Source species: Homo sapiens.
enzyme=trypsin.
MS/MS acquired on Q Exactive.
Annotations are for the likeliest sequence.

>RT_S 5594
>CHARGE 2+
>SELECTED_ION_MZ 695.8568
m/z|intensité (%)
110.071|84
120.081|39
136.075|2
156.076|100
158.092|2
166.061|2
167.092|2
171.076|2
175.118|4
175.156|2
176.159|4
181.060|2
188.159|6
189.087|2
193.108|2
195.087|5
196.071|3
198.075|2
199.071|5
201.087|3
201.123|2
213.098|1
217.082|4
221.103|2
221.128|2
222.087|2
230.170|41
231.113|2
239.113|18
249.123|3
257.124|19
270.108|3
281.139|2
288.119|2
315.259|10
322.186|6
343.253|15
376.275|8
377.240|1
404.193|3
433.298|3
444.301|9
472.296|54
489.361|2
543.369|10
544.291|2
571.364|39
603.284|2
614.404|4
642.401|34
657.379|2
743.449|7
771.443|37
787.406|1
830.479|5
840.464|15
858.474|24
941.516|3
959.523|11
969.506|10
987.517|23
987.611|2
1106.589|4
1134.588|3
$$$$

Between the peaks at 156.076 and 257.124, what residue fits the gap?
Difference 101.048, in line with threonine (T) (residue mass 101.048).

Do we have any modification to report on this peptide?
Yes. Mods: a TMT 6/10/11-plex tag on the N-terminus.

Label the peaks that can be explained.
156.08 is y1, 257.12 is y2, 404.19 is y3, 343.25 is b1, 472.30 is b2, 571.36 is b3, 642.40 is b4, 771.44 is b5, 858.47 is b6, 987.52 is b7, 1134.59 is b8, 239.11 is y2-H2O, 840.46 is b6-H2O, 969.51 is b7-H2O, 315.26 is a1, 444.30 is a2, 543.37 is a3, 614.40 is a4, 743.45 is a5, 830.48 is a6, 959.52 is a7, 1106.59 is a8, 189.09 is internal ES-CO, 199.07 is internal ES-H2O, 201.09 is internal AE, 217.08 is internal ES, 221.13 is internal FT-CO, 231.11 is internal FT-H2O, 249.12 is internal FT, 270.11 is internal AES-H2O, 288.12 is internal AES, 110.07 is H immonium, 120.08 is F immonium, 230.17 is tag ion

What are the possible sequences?
(tmt)-LEVAESEFTH - 99%